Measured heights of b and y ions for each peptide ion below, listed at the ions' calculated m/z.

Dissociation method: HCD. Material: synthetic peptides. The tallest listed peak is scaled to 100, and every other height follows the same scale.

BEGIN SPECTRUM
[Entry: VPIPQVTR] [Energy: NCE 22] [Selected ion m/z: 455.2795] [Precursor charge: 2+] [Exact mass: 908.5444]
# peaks
197.128  27 <b2>
300.677  18 <y5^2+>
310.213  24 <b3>
357.219  12 <y6^2+>
405.745  61 <y7^2+>
503.294  2 <y4>
600.346  100 <y5>
713.430  16 <y6>
810.483  9 <y7>
END SPECTRUM

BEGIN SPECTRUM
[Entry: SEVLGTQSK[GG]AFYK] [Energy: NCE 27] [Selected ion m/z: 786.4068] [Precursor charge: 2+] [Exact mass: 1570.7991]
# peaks
147.113  8 <y1>
217.082  51 <b2>
310.176  12 <y2>
316.150  74 <b3>
429.234  12 <b4>
457.245  10 <y3>
486.256  4 <b5>
493.259  1 <y7^2+>
528.282  12 <y4>
543.783  3 <y8^2+>
572.293  10 <y9^2+>
587.304  3 <b6>
628.835  35 <y10^2+>
678.370  25 <y11^2+>
715.362  2 <b7>
742.891  2 <y12^2+>
770.420  8 <y5>
802.394  2 <b8>
857.452  23 <y6>
985.510  21 <y7>
1044.532  2 <b9>
1086.558  23 <y8>
1115.569  4 <b10>
1143.579  100 <y9>
1256.663  35 <y10>
1262.638  4 <b11>
1355.732  5 <y11>
1425.701  3 <b12>
END SPECTRUM

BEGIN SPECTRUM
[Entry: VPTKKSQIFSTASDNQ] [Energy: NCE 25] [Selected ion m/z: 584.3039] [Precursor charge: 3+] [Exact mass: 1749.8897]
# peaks
147.076  41 <y1>
197.128  3 <b2>
261.119  13 <y2>
376.146  2 <y3>
441.774  3 <b8^2+>
515.308  9 <b9^2+>
558.824  6 <b10^2+>
609.348  22 <b11^2+>
644.867  96 <b12^2+>
688.383  52 <b13^2+>
745.896  100 <b14^2+>
802.918  87 <b15^2+>
882.541  2 <b8>
END SPECTRUM

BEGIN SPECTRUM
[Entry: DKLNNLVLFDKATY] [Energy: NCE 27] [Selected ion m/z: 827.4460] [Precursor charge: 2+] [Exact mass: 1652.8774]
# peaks
182.081  9 <y1>
244.129  40 <b2>
283.129  31 <y2>
354.166  6 <y3>
357.213  23 <b3>
471.256  11 <b4>
482.261  25 <y4>
585.299  8 <b5>
597.288  32 <y5>
650.867  2 <b11^2+>
686.385  82 <b12^2+>
698.383  21 <b6>
705.885  3 <y12^2+>
736.909  100 <b13^2+>
744.356  42 <y6>
769.932  23 <y13^2+>
797.452  51 <b7>
857.440  58 <y7>
910.536  36 <b8>
956.509  34 <y8>
1057.604  23 <b9>
1069.593  10 <y9>
1172.631  23 <b10>
1183.636  8 <y10>
1297.679  12 <y11>
1300.726  8 <b11>
1371.763  8 <b12>
1410.763  8 <y12>
END SPECTRUM

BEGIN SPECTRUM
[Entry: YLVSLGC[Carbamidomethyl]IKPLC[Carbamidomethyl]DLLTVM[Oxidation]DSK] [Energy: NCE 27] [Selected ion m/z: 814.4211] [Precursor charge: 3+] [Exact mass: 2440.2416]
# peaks
147.113  1 <y1>
234.145  11 <y2>
277.155  100 <b2>
349.172  3 <y3>
376.223  18 <b3>
405.207  1 <y7^2+>
463.255  9 <b4>
496.207  10 <y4>
576.339  5 <b5>
595.276  8 <y5>
599.278  3 <y10^2+>
633.361  3 <b6>
696.323  24 <y6>
704.347  9 <y12^2+>
760.386  5 <b13^2+>
768.394  13 <y13^2+>
793.391  3 <b7>
809.407  19 <y7>
816.928  2 <b14^2+>
824.936  7 <y14^2+>
873.470  2 <b15^2+>
904.951  14 <y15^2+>
906.475  5 <b8>
922.491  6 <y8>
933.462  79 <y16^2+>
990.004  25 <y17^2+>
1033.520  83 <y18^2+>
1037.518  5 <y9>
1083.054  68 <y19^2+>
1139.596  4 <y20^2+>
1197.549  3 <y10>
1407.686  17 <y12>
1535.781  2 <y13>
END SPECTRUM

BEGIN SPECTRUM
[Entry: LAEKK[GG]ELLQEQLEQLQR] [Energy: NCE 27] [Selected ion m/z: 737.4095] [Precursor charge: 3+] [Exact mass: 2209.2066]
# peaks
175.119  18 <y1>
185.128  25 <b2>
303.178  30 <y2>
314.171  8 <b3>
393.727  3 <y6^2+>
407.227  2 <b6^2+>
416.262  22 <y3>
457.756  4 <y7^2+>
463.769  11 <b7^2+>
520.311  16 <b8^2+>
522.278  3 <y8^2+>
544.320  45 <y4>
584.340  24 <b9^2+>
586.307  11 <y9^2+>
642.849  5 <y10^2+>
648.862  27 <b10^2+>
673.363  100 <y5>
684.404  6 <b5>
699.391  13 <y11^2+>
712.891  29 <b11^2+>
769.433  24 <b12^2+>
786.447  86 <y6>
813.446  20 <b6>
833.954  9 <b13^2+>
884.981  7 <y13^2+>
897.983  7 <b14^2+>
914.505  65 <y7>
926.531  43 <b7>
949.029  10 <y14^2+>
954.525  5 <b15^2+>
1013.550  17 <y15^2+>
1018.555  3 <b16^2+>
1039.615  42 <b8>
1043.548  79 <y8>
1049.069  9 <y16^2+>
1167.673  12 <b9>
1171.607  34 <y9>
1284.691  6 <y10>
1296.716  7 <b10>
1424.774  2 <b11>
END SPECTRUM

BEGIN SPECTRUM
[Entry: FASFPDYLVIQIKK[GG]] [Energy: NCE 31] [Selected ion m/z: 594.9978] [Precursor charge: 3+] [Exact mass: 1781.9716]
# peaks
219.113  41 <b2>
261.156  25 <y1>
306.145  17 <b3>
372.242  16 <y5^2+>
389.251  39 <y2>
453.213  5 <b4>
502.335  47 <y3>
630.393  57 <y4>
665.293  11 <b6>
665.890  59 <y10^2+>
739.424  10 <y11^2+>
743.477  100 <y5>
828.356  24 <b7>
842.546  53 <y6>
941.440  16 <b8>
955.630  17 <y7>
1040.509  5 <b9>
1118.693  5 <y8>
1330.773  5 <y10>
END SPECTRUM